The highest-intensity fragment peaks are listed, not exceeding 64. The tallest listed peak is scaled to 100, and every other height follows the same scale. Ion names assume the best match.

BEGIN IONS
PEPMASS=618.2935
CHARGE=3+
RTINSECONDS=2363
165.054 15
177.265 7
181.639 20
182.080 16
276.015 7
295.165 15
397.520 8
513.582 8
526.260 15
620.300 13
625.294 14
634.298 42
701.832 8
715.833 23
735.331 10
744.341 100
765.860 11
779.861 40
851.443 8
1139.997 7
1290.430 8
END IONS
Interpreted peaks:
182.080  y1 +Y
295.165  y2 +I
851.443  b7
526.260  b9++ +AE
634.298  b11++ +SE
715.833  b12++ +Y
744.341  b13++ +G
779.861  b14++ +A
625.294  b11-H2O++
735.331  b13-H2O++
Proposed peptides: {"RISLEDHAESEYGAIY": "high, 90%"}
PTMs: none | Calculated mass: 1851.8639 Da | Mass error: -2.8 ppm | Bond coverage: 7 of 15 | Taxon: Saccharomyces cerevisiae | Observed mass: 1851.859 Da | Termini: one end was not made by the enzyme | Order not shown by the fragments: R1-H7, A8-E9, S10-E11

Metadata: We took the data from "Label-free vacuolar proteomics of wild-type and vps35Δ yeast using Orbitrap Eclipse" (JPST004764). The sample material stems from Saccharomyces cerevisiae. The study asks which proteins, especially retromer cargoes, accumulate in the vacuole when the retromer subunit Vps35 is missing. Vacuoles were isolated from wild-type and vps35 deletion budding yeast grown to stationary phase and compared by label-free proteomics. Sample details: strain: BY4741; material: isolated vacuoles; genotype: wild type; time: stationary phase. Digestion enzyme: trypsin. Which instrument and fragmentation? Orbitrap Eclipse and HCD.